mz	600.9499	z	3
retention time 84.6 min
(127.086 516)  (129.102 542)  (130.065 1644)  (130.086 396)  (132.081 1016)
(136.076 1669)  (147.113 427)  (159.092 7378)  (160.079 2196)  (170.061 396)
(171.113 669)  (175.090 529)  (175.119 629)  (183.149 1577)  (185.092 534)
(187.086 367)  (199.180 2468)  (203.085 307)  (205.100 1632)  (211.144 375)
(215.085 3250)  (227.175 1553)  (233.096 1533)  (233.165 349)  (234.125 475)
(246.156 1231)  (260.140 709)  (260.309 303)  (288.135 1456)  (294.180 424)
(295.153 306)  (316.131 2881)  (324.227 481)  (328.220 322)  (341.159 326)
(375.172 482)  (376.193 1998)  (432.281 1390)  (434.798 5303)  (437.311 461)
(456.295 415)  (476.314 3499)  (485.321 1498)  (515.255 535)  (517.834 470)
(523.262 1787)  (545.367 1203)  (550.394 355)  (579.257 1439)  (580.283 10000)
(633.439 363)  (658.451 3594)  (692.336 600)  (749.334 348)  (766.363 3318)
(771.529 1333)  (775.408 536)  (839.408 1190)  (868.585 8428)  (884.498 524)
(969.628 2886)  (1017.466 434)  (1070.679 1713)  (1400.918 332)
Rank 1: ILTWYDNEWGFSNR
Probability: 99%
Mods: none
Calculated monoisotopic mass: 1799.8267 Da
Precursor error: +0.6 ppm
Backbone bonds with an ion: 7 of 13
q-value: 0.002
Measured neutral mass: 1799.828 Da
Matched peaks:
136.08: imm(Y)
159.09: imm(W)
175.12: y1
199.18: a2
227.18: b2
328.22: b3
375.17: y6-NH3++
376.19: y3
523.26: y4
580.28: y5
749.33: y6-NH3
766.36: y6
1017.47: b8-H2O
Probably co-isolated: MTTPILLLTAK (2+, m/z 601.36): y1 147.11, b2 233.10, y4 432.28, y5 545.37, y6 658.45, y7 771.53, y8 868.59, y9 969.63, y10 1070.68

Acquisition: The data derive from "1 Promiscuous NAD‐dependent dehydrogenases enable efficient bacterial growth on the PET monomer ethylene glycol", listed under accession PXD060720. Organism of origin: Paracoccus denitrificans SD1. Experimental condition: material: cells. Protease for the digest: trypsin. For these measurements the instrument was Orbitrap Exploris 480 and fragmentation was done by HCD.